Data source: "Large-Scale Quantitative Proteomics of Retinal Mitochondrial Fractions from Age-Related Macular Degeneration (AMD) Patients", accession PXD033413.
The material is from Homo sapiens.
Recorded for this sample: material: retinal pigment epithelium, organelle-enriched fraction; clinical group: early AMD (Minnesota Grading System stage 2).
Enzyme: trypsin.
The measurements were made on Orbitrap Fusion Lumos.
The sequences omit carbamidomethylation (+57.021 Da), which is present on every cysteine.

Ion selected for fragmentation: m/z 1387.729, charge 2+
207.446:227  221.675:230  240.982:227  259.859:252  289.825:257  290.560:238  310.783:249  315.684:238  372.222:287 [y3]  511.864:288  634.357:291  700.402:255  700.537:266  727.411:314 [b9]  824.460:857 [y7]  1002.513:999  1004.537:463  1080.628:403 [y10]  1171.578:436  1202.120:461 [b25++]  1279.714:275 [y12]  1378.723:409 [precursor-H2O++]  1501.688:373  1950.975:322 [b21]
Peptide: KSGAAAAAVTTETAQHAQGAKPQVQPQK [possible]
Neutral mass: 2773.443 Da